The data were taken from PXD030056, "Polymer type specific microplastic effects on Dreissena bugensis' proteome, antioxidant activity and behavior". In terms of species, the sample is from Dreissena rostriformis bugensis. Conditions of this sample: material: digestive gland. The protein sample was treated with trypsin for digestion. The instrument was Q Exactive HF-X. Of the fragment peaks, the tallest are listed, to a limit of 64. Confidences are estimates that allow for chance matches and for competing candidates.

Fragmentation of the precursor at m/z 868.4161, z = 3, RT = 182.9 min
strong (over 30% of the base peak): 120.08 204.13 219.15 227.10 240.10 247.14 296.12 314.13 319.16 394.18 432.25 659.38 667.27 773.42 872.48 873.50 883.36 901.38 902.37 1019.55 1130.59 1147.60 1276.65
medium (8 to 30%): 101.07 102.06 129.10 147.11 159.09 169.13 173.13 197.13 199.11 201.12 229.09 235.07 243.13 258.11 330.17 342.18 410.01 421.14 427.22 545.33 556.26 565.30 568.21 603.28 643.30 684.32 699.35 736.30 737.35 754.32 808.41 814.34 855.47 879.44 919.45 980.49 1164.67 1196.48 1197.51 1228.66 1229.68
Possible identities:
1. FVM[Oxidation]SGEFSPESLEQFVNNLLN[Deamidated]GK: 99%
Modified residues: oxidation on M3 and deamidation on N21; Formula: C116H175N27O39S; Monoisotopic mass: 2602.2261 Da; Precursor mass error: +0.1 ppm; Explained intensity: 82%; Bond coverage: 16 of 22; Measured neutral mass: 2602.226 Da; Order taken from the database: F1-V2, S4-E6, P9-L12
Marked peaks: immonium Q (101.07), immonium E (102.06), immonium F (120.08), y1-H2O (129.10), y1 (147.11), internal-SL-CO (173.13), internal-PE-CO (199.11), internal-SL (201.12), y2 (204.13), a2 (219.15), internal-PE (227.10), internal-NN (229.09), internal-M[Oxidation]S (235.07), internal-EQ-H2O (240.10), internal-LE (243.13), b2 (247.14), internal-EQ (258.11), internal-SPE-H2O (296.12), internal-SPE (314.13), y3 (319.16), internal-ESL (330.17), internal-NNL (342.18), b3 (394.18), internal-M[Oxidation]SGE (421.14), internal-PESL (427.22), y4 (432.25), y5 (545.33), internal-PESLE (556.26), b6-CH4SO (603.28), y6 (659.38), b6 (667.27), internal-PESLEQ (684.32), y7 (773.42), b7 (814.34), y8 (872.48), b8-H2O (883.36), b8 (901.38), y9 (1019.55), y10-NH3 (1130.59), y10 (1147.60), b11-H2O (1196.48), y11 (1276.65)